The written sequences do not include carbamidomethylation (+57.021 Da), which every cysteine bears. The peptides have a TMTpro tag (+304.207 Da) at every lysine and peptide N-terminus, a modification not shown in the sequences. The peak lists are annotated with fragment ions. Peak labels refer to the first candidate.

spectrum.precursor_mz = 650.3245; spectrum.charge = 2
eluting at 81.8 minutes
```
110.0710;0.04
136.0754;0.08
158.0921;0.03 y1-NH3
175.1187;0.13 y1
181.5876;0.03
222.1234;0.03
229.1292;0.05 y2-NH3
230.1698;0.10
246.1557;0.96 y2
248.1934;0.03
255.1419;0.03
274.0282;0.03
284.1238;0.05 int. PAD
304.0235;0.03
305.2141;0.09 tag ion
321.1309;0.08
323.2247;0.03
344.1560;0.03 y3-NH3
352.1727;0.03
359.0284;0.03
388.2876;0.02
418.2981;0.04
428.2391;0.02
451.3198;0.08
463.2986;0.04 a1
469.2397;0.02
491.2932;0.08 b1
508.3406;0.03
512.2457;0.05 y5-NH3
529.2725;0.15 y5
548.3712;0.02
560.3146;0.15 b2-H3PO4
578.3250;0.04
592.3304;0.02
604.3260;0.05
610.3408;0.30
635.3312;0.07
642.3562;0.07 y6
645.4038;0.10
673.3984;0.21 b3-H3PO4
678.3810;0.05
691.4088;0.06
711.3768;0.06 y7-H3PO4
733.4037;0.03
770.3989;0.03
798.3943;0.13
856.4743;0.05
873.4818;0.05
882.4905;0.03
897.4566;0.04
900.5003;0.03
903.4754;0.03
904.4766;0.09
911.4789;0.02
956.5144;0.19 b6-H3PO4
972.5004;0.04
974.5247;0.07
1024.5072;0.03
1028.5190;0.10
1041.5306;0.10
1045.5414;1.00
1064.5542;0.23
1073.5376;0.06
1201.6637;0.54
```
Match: WS(ph)IPADAR [almost certain, 99%]
Modified residues: phosphorylation on S2 | Formula: C49[13C]7H88N13[15N]2O18P | Monoisotopic mass: 1298.6345 Da | Bond coverage: 5 of 7 | From protein: GTP-binding protein GEM (Gem, P55041) | Measured neutral mass: 1298.634 Da

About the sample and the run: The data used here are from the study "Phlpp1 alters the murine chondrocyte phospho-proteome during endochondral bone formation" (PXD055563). Organism(s): Mus musculus. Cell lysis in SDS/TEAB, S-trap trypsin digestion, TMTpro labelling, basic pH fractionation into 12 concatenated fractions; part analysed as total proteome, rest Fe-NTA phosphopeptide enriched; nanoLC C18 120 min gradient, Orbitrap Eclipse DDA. Sample conditions: material: chondrocytes; extract: phosphopeptide enriched (Fe-NTA); fraction: 08. The protein sample was treated with trypsin for digestion.